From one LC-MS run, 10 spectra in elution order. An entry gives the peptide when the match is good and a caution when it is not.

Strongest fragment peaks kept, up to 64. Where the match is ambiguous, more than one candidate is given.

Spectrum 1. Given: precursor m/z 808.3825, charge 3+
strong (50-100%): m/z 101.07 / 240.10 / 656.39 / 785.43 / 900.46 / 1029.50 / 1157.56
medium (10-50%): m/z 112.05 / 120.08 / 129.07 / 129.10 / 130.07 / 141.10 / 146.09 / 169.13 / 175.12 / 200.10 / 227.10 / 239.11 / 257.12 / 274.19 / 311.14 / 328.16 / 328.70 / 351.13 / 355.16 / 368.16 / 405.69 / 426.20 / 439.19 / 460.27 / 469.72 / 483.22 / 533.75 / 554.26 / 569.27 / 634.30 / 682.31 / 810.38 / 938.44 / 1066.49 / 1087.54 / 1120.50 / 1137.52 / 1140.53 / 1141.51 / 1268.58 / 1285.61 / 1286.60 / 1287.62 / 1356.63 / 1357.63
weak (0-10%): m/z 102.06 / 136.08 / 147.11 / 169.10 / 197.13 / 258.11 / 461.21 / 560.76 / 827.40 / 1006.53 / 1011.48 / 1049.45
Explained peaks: y_1 = 175.12, y_2 = 274.19, y_3 = 460.27, y_5 = 656.39, y_5 2+ = 328.70, y_6 = 785.43, y_7 = 900.46, y_8 = 1029.50, y_9 = 1157.56, y_10 = 1285.61, b_2 = 169.10, b_4 = 426.20, b_5 = 554.26, b_6 = 682.31, b_7 = 810.38, b_8 = 938.44, b_9 = 1066.49, b_10 = 1137.52, y_8-H2O = 1011.48, y_9-NH3 = 1140.53, y_10-NH3 = 1268.58, y_10-H2O 2+ = 634.30, b_9-NH3 = 1049.45, b_10-NH3 = 1120.50, a_2 = 141.10, PV-CO internal = 169.13, PV internal = 197.13, QA internal = 200.10, PE internal = 227.10, EQ-H2O internal = 240.10, QQ internal = 257.12, EQ internal = 258.11, QQA internal = 328.16, PEQ internal = 355.16, PEQQ internal = 483.22, Imm-Q = 101.07, Imm-E = 102.06
Suggested sequence: APEQQQQQQAQQEDEPVWVR picked at isotope +1 [0.90]; alternatively APEQQQQQQAQ[Deamidated]QEDEPVWVR [0.10]
The extra dalton could be deamidation or an isotope peak.

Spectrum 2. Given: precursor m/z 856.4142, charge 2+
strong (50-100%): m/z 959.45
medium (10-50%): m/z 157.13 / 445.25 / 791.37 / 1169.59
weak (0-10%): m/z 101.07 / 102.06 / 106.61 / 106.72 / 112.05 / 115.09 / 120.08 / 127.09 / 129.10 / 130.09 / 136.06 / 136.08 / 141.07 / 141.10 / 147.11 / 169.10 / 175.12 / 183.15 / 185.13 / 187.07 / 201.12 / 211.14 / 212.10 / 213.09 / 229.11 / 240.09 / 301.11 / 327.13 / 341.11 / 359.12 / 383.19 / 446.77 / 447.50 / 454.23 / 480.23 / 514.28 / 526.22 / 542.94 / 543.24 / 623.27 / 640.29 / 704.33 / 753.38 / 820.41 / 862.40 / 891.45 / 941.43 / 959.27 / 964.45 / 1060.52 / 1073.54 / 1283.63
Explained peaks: y_1 = 175.12, y_4 = 445.25, y_7 = 704.33, y_8 = 791.37, y_9 = 862.40, y_10 = 959.45, y_10 2+ = 480.23, y_12 = 1169.59, y_13 = 1283.63, b_2 = 185.13, b_5 = 543.24, b_6 = 640.29, b_7 = 753.38, y_10-H2O = 941.43, b_5-NH3 = 526.22, b_6-NH3 = 623.27, a_2 = 157.13, PA-CO internal = 141.10, PA internal = 169.10, PL-CO internal = 183.15, PL internal = 211.14, NP internal = 212.10, DNP internal = 327.13, EDN-H2O internal = 341.11, EDN internal = 359.12, Imm-E = 102.06
Suggested sequence: ALEDNPLPASSGN[Deamidated]GNVR [0.98]

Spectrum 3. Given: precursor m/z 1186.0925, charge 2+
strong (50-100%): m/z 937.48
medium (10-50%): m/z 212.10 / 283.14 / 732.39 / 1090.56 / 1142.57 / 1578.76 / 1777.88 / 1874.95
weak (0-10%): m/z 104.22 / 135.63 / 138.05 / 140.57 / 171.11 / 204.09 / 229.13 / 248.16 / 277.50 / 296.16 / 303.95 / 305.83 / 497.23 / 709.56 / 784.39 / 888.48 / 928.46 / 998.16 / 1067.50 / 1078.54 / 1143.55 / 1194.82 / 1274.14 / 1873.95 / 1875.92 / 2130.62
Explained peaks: y_2 = 248.16, y_8 = 732.39, y_10 = 888.48, y_12 = 1090.56, y_19 = 1873.95, y_19 2+ = 937.48, y_22 2+ = 1078.54, b_5 = 497.23, b_19-H2O = 1875.92, PN internal = 212.10, PNA internal = 283.14, PPT internal = 296.16, y_19 13C = 1874.95
Suggested sequence: VDPNAPPTPEYVTTGVPASGTATK picked at isotope +1 [0.90]

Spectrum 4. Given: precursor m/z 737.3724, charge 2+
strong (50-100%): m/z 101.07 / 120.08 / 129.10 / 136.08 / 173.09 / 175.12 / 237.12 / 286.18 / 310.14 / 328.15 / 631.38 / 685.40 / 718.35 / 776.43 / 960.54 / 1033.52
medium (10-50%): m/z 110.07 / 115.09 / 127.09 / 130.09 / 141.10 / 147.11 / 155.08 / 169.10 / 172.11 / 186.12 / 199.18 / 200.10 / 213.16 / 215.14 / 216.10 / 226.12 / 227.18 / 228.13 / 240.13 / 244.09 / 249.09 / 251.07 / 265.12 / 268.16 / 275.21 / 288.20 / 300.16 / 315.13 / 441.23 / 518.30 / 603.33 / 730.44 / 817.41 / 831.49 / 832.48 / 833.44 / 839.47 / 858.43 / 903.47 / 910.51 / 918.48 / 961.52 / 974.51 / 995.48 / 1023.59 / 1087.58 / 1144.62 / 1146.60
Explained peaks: y_1 = 175.12, y_2 = 288.20, y_4 = 518.30, y_5 = 631.38, y_6 = 730.44, y_7 = 831.49, y_8 = 960.54, b_2 = 265.12, y_10-CH4SO = 1144.62, a_2 = 237.12, Imm-Y = 136.08
Suggested sequence: TYTM[Oxidation]ETVLTELR picked at isotope +1 [0.99]

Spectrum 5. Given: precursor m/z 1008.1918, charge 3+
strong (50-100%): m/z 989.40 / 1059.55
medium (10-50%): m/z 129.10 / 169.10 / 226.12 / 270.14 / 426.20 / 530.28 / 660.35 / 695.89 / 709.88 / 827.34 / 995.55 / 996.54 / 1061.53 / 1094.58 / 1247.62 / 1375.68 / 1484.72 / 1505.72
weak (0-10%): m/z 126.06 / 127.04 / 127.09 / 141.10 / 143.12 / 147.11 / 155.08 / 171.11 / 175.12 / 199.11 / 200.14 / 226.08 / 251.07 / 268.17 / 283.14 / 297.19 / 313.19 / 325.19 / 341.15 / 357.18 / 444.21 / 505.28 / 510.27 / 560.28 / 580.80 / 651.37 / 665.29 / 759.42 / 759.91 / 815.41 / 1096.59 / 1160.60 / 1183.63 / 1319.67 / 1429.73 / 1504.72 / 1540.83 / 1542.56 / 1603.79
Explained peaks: y_1 = 147.11, y_9 = 1059.55, y_9 2+ = 530.28, y_10 = 1160.60, y_10 2+ = 580.80, y_11 = 1247.62, y_13 = 1375.68, y_14 = 1504.72, y_15 = 1603.79, b_2 = 199.11, b_3 = 270.14, b_4 = 357.18, b_5 = 444.21, b_12 = 1094.58, b_15 2+ = 660.35, b_16 2+ = 709.88, b_17 2+ = 759.42, y_1-H2O = 129.10, y_9-CH4SO = 995.55, y_10-CH4SO = 1096.59, y_11-CH4SO = 1183.63, b_5-H2O = 426.20, b_18-NH3 2+ = 815.41, b_30-NH3 2+ = 1429.73, a_2 = 171.11, GP-CO internal = 127.09, PA-CO internal = 141.10, GP internal = 155.08, PA internal = 169.10, GPA internal = 226.12, PAV internal = 268.17, KPA internal = 297.19, PSK internal = 313.19, AVGP internal = 325.19, y_14 13C = 1505.72
Suggested sequence: TPASSPSKPAAVGPAVVEGASTPGIQM[Oxidation]QELK picked at isotope +1 [0.80]; alternatively TPASSPSKPAAVGPAVVEGASTP[Oxidation]GIQMQELK picked at isotope +1 [0.10]
The fragments leave the site open.

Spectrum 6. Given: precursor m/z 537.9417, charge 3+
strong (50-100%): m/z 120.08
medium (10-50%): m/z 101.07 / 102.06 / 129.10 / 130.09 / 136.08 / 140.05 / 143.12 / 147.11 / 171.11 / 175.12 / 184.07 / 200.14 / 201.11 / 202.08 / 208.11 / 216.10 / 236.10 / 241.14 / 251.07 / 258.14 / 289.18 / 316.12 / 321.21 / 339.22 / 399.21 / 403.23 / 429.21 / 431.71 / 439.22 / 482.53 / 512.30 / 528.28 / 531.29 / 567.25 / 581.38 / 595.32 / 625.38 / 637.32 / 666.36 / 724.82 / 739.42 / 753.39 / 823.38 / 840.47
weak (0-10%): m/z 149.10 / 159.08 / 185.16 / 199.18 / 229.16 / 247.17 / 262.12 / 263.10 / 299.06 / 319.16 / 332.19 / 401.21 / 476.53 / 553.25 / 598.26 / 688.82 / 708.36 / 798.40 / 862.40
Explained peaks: y_1 = 147.11, y_3 = 439.22, y_5 = 637.32, y_5 2+ = 319.16, y_6 = 708.36, y_7 = 823.38, b_2 = 202.08, b_3 = 316.12, b_4 = 429.21, b_5 = 528.28, y_1-H2O = 129.10, y_1-NH3 = 130.09, y_2-H2O = 258.14, y_13-H2O 2+ = 753.39, b_2-H2O = 184.07, a_4 = 401.21, Imm-E = 102.06, Imm-F = 120.08, Imm-Y = 136.08
Suggested sequence: SNNLVLFDAPTYEK picked at isotope +1 [0.99]

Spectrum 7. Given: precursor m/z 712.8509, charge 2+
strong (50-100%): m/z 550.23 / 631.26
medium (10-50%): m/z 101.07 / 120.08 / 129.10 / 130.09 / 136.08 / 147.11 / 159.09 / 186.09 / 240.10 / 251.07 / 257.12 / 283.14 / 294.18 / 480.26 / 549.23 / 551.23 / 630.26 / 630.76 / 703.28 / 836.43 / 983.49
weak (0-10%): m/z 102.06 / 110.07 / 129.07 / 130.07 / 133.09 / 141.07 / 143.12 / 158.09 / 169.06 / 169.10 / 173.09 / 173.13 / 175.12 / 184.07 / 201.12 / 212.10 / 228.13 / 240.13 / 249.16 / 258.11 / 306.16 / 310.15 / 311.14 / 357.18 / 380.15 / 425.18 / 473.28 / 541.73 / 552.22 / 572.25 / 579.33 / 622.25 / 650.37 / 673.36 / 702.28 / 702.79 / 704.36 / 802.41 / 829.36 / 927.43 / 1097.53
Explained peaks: y_1 = 147.11, y_2 = 294.18, y_3 = 480.26, y_4 = 579.33, y_5 = 650.37, y_7 = 836.43, y_8 = 983.49, y_9 = 1097.53, b_2 = 186.09, b_3 = 257.12, y_1-H2O = 129.10, y_1-NH3 = 130.09, b_2-NH3 = 169.06, b_3-NH3 = 240.10, b_4-H2O = 310.15, b_4-NH3 = 311.14, b_5-NH3 = 425.18, b_6-NH3 = 572.25, b_10-H2O = 927.43, a_1 = 101.07, a_2 = 158.09, GEA internal = 258.11, Imm-E = 102.06, Imm-F = 120.08, Imm-W = 159.09
Suggested sequence: QGAANFGEAVWFK [0.99]

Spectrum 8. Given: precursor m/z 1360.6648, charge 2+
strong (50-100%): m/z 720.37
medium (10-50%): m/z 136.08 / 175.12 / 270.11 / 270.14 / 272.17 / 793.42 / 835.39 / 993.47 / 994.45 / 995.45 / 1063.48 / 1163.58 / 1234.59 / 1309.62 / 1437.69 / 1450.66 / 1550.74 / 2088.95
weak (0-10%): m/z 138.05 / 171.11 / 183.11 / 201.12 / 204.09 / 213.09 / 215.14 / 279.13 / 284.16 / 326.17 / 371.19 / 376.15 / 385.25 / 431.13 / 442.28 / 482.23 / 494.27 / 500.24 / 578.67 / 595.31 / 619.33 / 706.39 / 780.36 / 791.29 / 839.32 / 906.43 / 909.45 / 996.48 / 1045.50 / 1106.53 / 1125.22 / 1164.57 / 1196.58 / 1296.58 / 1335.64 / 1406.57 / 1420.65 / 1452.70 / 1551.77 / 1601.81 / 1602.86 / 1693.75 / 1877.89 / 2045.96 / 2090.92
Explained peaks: y_1 = 175.12, y_2 = 272.17, y_3 = 385.25, y_4 = 442.28, y_6 = 706.39, y_7 = 793.42, y_12 = 1309.62, y_13 = 1437.69, y_17 2+ = 996.48, y_18 = 2088.95, b_2 = 201.12, y_13-NH3 = 1420.65, b_2-H2O = 183.11, b_3-H2O = 270.14, PDY internal = 376.15, PDYYLQ internal = 780.36, Imm-Y = 136.08
Suggested sequence: LSSITEPDYYLQNSLSDSTYGIPR picked at isotope +1 [0.75]; alternatively LSSITEPDYYLQ[Deamidated]NSLSDSTYGIPR [0.10]
The extra dalton could be deamidation or an isotope peak.

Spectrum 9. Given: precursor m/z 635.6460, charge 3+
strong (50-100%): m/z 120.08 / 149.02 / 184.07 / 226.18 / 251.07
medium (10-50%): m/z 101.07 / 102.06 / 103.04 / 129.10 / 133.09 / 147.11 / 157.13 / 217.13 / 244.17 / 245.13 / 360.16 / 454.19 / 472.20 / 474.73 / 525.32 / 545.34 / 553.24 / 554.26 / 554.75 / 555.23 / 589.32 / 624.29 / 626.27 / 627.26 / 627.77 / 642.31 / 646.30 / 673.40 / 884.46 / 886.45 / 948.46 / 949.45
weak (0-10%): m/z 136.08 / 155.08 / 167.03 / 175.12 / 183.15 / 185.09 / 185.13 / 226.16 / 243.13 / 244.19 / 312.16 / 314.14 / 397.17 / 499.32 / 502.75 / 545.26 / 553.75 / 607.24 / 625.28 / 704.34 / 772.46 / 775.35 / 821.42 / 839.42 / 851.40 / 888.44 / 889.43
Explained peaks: y_1 = 175.12, y_5 = 589.32, y_6 = 704.34, y_7 = 851.40, y_8 = 948.46, y_8 2+ = 474.73, y_17 2+ = 889.43, b_2 = 185.09, b_3 = 314.14, b_5 = 472.20, b_7 = 642.31, b_9 = 886.45, y_5-CH4SO = 525.32, y_8-CH4SO = 884.46, b_4-H2O = 397.17, b_5-H2O = 454.19, b_7-H2O = 624.29, PFD internal = 360.16, Imm-E = 102.06, Imm-F = 120.08
Suggested sequence: [Delta:H(2)C(2)]-TGETGLGPFAPFDPLGM[Oxidation]R [0.80]; alternatively other [0.20]

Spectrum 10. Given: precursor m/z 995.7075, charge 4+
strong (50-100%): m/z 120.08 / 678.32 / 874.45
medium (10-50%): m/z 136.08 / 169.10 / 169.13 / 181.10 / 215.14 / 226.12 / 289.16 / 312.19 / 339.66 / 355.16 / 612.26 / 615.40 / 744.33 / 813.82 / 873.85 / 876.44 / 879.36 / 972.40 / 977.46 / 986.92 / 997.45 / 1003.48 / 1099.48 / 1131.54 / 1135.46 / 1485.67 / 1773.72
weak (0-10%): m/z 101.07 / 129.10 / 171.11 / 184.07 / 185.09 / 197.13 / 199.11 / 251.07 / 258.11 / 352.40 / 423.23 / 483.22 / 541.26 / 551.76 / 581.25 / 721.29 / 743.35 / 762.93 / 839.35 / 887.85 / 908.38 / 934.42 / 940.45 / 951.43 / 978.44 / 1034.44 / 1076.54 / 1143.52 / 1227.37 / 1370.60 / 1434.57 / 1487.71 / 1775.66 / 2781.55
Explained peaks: y_3 = 289.16, y_6 = 678.32, y_6 2+ = 339.66, y_8 = 874.45, y_9 = 1003.48, y_11 = 1131.54, y_15 = 1485.67, y_15 2+ = 743.35, b_13 2+ = 721.29, b_15 2+ = 813.82, b_16 = 1773.72, b_20 2+ = 1099.48, b_19-NH3 2+ = 1034.44, PA internal = 169.10, PV-CO internal = 169.13, PT-H2O internal = 181.10, PV internal = 197.13, PT internal = 199.11, TL internal = 215.14, PAG internal = 226.12, AGE internal = 258.11, PTL internal = 312.19, PAGE internal = 355.16, EPVP internal = 423.23, PAGEGA internal = 483.22, Imm-Q = 101.07, Imm-F = 120.08, Imm-Y = 136.08
Suggested sequence: M[Oxidation]DGTDNEHPDIEAQGFPTLIFFPAGEGAEPVPYEGGR picked at isotope +3 [0.80]; alternatively MDGTDNEH[Oxidation]PDIEAQGFPTLIFFPAGEGAEPVPYEGGR picked at isotope +3 [0.10]
The fragments leave the site open.

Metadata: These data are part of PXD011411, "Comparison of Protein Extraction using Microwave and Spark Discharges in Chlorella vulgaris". The specimen is from Chlorella vulgaris. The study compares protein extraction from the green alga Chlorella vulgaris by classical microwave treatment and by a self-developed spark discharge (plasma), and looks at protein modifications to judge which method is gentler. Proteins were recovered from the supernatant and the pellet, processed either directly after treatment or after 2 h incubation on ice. Proteins were digested with trypsin. Spectra from Q Exactive, fragmentation method HCD.